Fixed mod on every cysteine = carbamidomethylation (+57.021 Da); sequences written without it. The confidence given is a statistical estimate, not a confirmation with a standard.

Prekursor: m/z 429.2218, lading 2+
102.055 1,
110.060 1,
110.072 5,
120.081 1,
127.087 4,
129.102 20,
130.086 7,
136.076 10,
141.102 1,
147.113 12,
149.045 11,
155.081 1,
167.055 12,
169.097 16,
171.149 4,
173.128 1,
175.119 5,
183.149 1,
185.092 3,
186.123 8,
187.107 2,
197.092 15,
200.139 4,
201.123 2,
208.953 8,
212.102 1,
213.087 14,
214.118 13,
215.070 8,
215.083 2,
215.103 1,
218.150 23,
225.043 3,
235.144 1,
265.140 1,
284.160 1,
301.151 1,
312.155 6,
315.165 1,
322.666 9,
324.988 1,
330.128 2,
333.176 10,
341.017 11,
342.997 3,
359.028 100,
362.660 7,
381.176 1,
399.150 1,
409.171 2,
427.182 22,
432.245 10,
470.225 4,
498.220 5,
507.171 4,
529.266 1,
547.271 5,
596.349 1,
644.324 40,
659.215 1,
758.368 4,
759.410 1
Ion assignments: 644.324 is y6, 218.150 is y2, 427.182 is int(PDVD), 129.102 is y1-H2O, 197.092 is b2-NH3, 214.118 is b2, 147.113 is y1, 432.245 is y4, 333.176 is y3, 322.666 is y6 2+, 186.123 is a2, 130.086 is y1-NH3, 312.155 is int(PDV), 547.271 is y5, 498.220 is int(PDVDA), 758.368 is y7, 200.139 is y2-H2O, 409.171 is b4-NH3, 330.128 is int(DVD), 201.123 is y2-NH3, 315.165 is y3-H2O, 529.266 is y5-H2O
Sequence: VNPDVDAK 99%
Modifications: none
Explained intensity: 46%
Cleavages seen: 7 of 7
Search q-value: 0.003
Measured neutral mass: 856.429 Da
Order taken from the database: none

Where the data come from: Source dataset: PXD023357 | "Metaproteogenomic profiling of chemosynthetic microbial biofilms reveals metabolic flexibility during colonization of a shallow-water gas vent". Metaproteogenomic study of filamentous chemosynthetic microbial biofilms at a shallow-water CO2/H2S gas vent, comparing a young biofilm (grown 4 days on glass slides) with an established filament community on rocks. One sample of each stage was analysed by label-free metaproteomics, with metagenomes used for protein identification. Recorded for this sample: organism: microbial mat metagenome (Epsilon- and Gammaproteobacteria); material: filamentous microbial biofilm; setting: shallow-water marine gas vent, about 3 m depth; extract: total protein, Laemmli buffer and urea, in-gel trypsin digest; method: label-free nanoLC-MS/MS, C18, Q Exactive HF, data-dependent acquisition. Digest: trypsin.